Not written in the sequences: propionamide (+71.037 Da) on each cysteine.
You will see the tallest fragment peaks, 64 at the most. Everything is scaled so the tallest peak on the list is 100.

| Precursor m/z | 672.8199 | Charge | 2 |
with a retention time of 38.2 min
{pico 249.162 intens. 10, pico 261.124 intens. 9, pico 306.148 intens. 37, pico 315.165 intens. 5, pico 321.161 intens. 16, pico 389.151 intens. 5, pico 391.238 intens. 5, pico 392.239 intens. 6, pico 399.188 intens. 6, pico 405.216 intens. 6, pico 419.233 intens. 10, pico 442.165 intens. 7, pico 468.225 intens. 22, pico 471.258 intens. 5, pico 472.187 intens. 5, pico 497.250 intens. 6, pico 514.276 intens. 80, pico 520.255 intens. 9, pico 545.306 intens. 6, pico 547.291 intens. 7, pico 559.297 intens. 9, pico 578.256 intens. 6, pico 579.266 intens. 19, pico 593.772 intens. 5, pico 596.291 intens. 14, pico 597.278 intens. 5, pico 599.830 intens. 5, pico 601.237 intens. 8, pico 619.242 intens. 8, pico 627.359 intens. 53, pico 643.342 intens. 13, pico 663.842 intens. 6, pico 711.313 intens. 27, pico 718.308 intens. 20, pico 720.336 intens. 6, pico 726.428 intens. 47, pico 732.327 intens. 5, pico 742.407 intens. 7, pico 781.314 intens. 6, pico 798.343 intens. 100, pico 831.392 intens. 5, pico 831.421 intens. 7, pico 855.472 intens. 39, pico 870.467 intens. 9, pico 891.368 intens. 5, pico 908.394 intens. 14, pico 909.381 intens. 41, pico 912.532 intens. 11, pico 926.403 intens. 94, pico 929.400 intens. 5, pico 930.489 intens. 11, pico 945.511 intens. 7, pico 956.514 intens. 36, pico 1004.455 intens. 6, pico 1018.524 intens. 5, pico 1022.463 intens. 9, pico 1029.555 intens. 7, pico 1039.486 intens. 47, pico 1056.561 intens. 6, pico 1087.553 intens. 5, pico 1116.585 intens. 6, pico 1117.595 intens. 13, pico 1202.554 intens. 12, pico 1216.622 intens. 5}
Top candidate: AAYLQSDQFCK
How sure: confident, 99%
Close rivals: none found
Chemical formula: C59H89N15O19S
Mass error: +5.4 ppm
Protein match: Glutathione S-transferase Mu 3 (GSTM3, P21266)
Location: 199-209
Cleavage: one end was not made by the enzyme
Order not fixed by the main ion series: C10-K11
Annotation:
798.343,y6
926.403,y7
1039.486,y8
909.381,y7-NH3
306.148,b3
711.313,y5
468.225,y3
579.266,y4-NH3
321.161,y2
596.291,y4
908.394,y7-H2O
1202.554,y9
419.233,b4
1022.463,y8-NH3
520.255,y8++
547.291,b5
781.314,y6-NH3
405.216,int YLQ
732.327,b7-NH3
391.238,a4

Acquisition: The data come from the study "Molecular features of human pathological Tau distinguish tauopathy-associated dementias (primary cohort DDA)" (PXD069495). The sample was sourced from Homo sapiens. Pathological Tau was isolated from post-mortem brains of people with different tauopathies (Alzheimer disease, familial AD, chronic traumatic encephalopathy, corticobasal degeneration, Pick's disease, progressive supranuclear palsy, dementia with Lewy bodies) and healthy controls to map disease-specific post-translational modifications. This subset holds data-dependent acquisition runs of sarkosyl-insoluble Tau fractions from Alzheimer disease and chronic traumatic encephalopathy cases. Conditions of this sample: material: cerebral cortex; clinical group: chronic traumatic encephalopathy; extract: sarkosyl-insoluble fraction. Proteolytic enzyme: trypsin. The instrument was timsTOF Pro.